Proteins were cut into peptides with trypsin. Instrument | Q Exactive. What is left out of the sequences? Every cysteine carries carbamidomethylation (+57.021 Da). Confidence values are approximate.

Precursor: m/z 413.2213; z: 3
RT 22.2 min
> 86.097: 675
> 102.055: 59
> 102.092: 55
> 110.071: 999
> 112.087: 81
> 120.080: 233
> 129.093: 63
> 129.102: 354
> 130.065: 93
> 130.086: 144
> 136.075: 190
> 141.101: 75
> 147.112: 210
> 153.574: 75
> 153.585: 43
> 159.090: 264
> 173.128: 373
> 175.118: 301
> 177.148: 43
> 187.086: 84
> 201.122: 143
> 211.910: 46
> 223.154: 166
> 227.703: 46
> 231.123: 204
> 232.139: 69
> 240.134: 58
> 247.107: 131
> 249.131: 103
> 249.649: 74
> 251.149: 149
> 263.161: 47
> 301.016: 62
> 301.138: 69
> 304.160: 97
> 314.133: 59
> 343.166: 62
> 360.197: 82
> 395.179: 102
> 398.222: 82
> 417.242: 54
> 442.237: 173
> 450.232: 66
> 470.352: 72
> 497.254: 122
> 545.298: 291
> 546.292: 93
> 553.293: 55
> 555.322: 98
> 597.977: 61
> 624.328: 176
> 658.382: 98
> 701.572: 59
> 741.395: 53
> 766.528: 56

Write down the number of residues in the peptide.
Its length is 10 residues.

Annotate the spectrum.
y1+	175.12
y2+	232.14
y3+	360.20
y4+	497.25
y4++	249.13
b4+	442.24
b5+	555.32
b6+	741.40
y3-NH3+	343.17
b2-NH3++	120.08
Imm-L/I	86.10
Imm-E	102.06
Imm-H	110.07
Imm-R-NH3	112.09
Imm-W	159.09

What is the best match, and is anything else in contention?
* RVGELWHQGR - 99%

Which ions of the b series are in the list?
b4, b5 and b6.

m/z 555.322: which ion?
m/z: 555.322 | Ion: b5+ | Description: the first 5 residues (RVGEL), charge 1+